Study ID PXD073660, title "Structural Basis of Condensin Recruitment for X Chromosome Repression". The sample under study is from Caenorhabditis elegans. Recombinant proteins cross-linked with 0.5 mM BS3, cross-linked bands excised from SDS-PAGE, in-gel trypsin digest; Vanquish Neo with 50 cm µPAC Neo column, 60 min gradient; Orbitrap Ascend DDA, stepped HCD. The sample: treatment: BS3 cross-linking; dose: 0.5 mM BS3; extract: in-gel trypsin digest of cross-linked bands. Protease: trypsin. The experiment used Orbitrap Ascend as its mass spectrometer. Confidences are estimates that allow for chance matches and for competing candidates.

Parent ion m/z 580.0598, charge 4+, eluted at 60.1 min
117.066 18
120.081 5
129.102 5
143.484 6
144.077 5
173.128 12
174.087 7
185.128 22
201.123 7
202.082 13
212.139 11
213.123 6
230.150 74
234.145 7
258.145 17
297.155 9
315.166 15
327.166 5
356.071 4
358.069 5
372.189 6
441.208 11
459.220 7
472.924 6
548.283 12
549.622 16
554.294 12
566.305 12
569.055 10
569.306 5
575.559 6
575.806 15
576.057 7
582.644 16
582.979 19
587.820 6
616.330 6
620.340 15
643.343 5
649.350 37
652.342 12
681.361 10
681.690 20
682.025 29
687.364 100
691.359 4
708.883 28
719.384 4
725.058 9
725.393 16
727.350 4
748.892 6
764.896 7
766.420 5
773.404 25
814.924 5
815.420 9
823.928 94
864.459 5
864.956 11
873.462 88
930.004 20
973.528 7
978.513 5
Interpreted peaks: 234.145 [y2]; 548.283 [y4]; 587.820 [y9(2+)]; 652.342 [y10(2+)]; 708.883 [y11(2+)]; 472.924 [y11(3+)]; 773.404 [y12(2+)]; 823.928 [y13(2+)]; 549.622 [y13(3+)]; 873.462 [y14(2+)]; 582.644 [y14(3+)]; 930.004 [y15(2+)]; 620.340 [y15(3+)]; 973.528 [y16(2+)]; 649.350 [y16(3+)]; 687.364 [y17(3+)]; 725.058 [y18(3+)]; 258.145 [b2]; 372.189 [b3]; 459.220 [b4]; 978.513 [b16(2+)]; 129.102 [y1-H2O]; 764.896 [y12-NH3(2+)]; 814.924 [y13-H2O(2+)]; 815.420 [y13-NH3(2+)]; 864.459 [y14-H2O(2+)]; 864.956 [y14-NH3(2+)]; 441.208 [b4-H2O]; 554.294 [b5-H2O]; 117.066 [a1]; 230.150 [a2]; 575.559 [parent-H2O(4+)]; 575.806 [parent-NH3(4+)]; 173.128 [int SI-CO]; 174.087 [int NS-CO]; 201.123 [int SI]; 202.082 [int NS]; 297.155 [int LNS-H2O]; 315.166 [int LNS]; 576.057 [parent-NH3(4+) iso1]; 582.979 [y14(3+) iso1]; 725.393 [y18(3+) iso1]
Proposed sequence: (cam)-SLNSIVTELENKRIDWQSK
Est. probability: 0.50
Next best: none of these (confidence 0.50)
Neutral mass: 2316.210 Da